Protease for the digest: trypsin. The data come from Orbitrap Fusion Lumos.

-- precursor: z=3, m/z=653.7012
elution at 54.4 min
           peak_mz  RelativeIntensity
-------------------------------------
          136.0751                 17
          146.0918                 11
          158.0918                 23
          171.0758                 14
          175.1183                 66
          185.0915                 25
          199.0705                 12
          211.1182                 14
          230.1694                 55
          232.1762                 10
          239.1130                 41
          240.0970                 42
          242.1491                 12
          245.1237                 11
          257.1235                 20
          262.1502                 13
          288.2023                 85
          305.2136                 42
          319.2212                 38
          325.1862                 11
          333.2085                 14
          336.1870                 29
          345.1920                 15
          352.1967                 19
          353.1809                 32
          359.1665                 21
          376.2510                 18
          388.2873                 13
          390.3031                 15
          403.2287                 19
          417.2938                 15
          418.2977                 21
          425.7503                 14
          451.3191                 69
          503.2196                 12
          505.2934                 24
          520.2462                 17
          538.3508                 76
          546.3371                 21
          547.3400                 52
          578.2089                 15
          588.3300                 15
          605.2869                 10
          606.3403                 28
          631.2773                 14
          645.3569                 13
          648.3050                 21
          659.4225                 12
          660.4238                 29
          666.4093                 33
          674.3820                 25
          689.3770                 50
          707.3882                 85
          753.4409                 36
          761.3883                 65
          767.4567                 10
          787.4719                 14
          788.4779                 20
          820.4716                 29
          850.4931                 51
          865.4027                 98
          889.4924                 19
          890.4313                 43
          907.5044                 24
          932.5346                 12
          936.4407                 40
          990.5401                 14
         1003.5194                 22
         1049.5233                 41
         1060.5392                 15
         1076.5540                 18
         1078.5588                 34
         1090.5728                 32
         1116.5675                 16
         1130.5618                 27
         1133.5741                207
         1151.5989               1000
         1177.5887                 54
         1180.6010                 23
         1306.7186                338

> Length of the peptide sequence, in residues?
13 residues long.

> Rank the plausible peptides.
[TMTpro]-AETTLSTTPSQSK[TMTpro] (0.99)

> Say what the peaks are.
305.2136: whole tag, 376.2510: b1, 425.7503: y5++, 451.3191: y1, 505.2934: b2, 538.3508: y2, 588.3300: b3-H2O, 606.3403: b3, 666.4093: y3, 689.3770: b4-H2O, 707.3882: b4, 753.4409: y4, 820.4716: b5, 850.4931: y5, 889.4924: b6-H2O, 907.5044: b6, 990.5401: b7-H2O
Probably co-isolated: [TMTpro]-LELQGSNSR (2+, m/z 654.37): 175.1183: y1, 262.1502: y2, 520.2462: y5, 547.3400: b2, 648.3050: y6, 660.4238: b3, 761.3883: y7, 788.4779: b4, 890.4313: y8, 932.5346: b6